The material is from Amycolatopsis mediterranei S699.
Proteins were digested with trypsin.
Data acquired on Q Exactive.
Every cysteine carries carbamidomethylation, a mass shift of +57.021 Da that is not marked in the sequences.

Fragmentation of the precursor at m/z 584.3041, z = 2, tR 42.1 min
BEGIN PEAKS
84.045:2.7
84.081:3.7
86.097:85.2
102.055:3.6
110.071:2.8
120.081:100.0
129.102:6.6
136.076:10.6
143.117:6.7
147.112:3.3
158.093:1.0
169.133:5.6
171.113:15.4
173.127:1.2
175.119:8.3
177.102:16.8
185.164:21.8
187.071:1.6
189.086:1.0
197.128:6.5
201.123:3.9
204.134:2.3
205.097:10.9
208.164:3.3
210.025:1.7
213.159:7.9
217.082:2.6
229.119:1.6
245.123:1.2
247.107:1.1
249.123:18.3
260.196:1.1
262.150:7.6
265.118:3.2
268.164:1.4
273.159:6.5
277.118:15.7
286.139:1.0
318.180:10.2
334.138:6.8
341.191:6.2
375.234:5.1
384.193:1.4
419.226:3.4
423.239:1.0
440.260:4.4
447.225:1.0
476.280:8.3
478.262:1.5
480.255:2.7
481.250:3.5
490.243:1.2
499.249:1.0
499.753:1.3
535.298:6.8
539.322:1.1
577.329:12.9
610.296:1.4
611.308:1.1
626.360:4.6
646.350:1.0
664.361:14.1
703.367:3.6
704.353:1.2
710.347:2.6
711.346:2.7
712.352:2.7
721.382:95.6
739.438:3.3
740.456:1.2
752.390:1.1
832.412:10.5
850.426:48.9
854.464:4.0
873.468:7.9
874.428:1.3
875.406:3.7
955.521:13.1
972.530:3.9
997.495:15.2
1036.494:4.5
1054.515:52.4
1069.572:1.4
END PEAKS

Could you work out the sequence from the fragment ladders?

The uncharged mass of the precursor at m/z 584.3041 (2+) is 1166.594 Da.

Stepping through the y ions from the C-terminus, beginning from water plus a proton (19.018):
y1 175.119: +156.101 = R
y2 262.150: +87.031 = S
y3 375.234: +113.084 = L/I
y4 476.280: +101.046 = T
y5 577.329: +101.049 = T
y6 664.361: +87.032 = S
y7 721.382: +57.021 = G
y8 850.426: +129.044 = E
y9 997.495: +147.069 = F
y10 1054.515: +57.020 = G
Taking the last y ion from MH+ leaves 113.09 = L/I

b ions, from the N-terminus, starting at a proton (1.007):
b2 171.113: +170.106 = possibly A + V, or G + L/I
b3 318.180: +147.067 = F
b4 447.225: +129.045 = E

Peptide: IGFEGSTTISR | calculated mass: 1166.593 Da. The mass differences alone cannot distinguish L from I.

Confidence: firm, 99%
Fragment matches: {"175.119": "y1", "262.150": "y2", "375.234": "y3", "476.280": "y4", "577.329": "y5", "664.361": "y6", "721.382": "y7", "850.426": "y8", "997.495": "y9", "499.249": "y9^2", "1054.515": "y10", "171.113": "b2", "318.180": "b3", "447.225": "b4", "158.093": "y1-NH3", "245.123": "y2-NH3", "646.350": "y6-H2O", "703.367": "y7-H2O", "704.353": "y7-NH3", "832.412": "y8-H2O", "490.243": "y9-H2O^2", "1036.494": "y10-H2O", "143.117": "a2", "419.226": "a4", "173.127": "internal IS-CO", "177.102": "internal GF-CO", "187.071": "internal EG", "189.086": "internal ST", "201.123": "internal IS", "205.097": "internal GF", "249.123": "internal FE-CO", "277.118": "internal FE", "334.138": "internal GFE", "84.045": "imm. E-H2O", "86.097": "imm. L/I", "102.055": "imm. E", "120.081": "imm. F"}